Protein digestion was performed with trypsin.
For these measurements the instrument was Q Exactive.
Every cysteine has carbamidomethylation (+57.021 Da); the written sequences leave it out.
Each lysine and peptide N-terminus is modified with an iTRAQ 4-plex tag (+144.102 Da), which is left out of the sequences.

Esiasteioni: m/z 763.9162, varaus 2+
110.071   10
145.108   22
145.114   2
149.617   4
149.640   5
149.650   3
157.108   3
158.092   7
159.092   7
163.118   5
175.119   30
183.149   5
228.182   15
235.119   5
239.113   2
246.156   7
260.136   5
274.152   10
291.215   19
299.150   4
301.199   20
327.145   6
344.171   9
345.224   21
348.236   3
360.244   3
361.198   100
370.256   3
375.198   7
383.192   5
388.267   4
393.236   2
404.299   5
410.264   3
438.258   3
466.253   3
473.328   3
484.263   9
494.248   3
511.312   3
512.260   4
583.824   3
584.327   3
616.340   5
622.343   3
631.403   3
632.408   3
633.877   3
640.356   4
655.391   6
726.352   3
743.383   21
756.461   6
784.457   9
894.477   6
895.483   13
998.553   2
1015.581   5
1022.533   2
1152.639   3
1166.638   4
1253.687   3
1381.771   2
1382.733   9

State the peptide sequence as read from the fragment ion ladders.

Neutral mass 1525.818 Da (precursor m/z 763.9162, 2+).

y series, C-terminal end first, starting from the mass of water plus a proton (19.018):
y1 175.119: +156.101 = R
y2 361.198: +186.079 = W
y? 743.383: +382.185 = an unread stretch
y? 1015.581: +272.198 = K(+144.10)
y? 1152.639: +137.058 = H
y? 1253.687: +101.048 = T
Beyond the last y ion, up to the whole peptide (MH+): 273.14 = E with the terminal +144.10

b-ion series, N-terminus onward, starting at 1.007 (a proton):
b1 274.152: +273.145 = E with the terminal +144.10
b2 375.198: +101.046 = T
b3 512.260: +137.062 = H
b4 784.457: +272.197 = K(+144.10)
b? 1166.638: +382.181 = an unread stretch
From the end of the b ladder to the whole peptide (MH+, less water): 342.18 = perhaps R + W (order unknown)

From these steps alone: ETHK<gap 382.181>WR.

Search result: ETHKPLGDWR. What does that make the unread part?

- PLGD: calculated 382.185, observed 382.181
The whole peptide comes to 1525.824 Da, against 1525.818 measured.

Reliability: 0.99
Matched peaks:
ion	m/z
y1	175.119
y2	361.198
y6	743.383
y7	1015.581
y8	1152.639
y9	1253.687
b1	274.152
b2	375.198
b3	512.260
b4	784.457
b8	1166.638
b8^2	583.824
y1-H2O	157.108
y1-NH3	158.092
y2-NH3	344.171
y6-NH3	726.352
y7-NH3	998.553
b3-H2O	494.248
a1	246.156
a3	484.263
a4	756.461
TH internal	239.113
KP internal	370.256
PLGD internal	383.192
HK internal	410.264
THK internal	511.312
Imm-H	110.071
Imm-W	159.092
cleaved tag	145.108
b8^2+i	584.327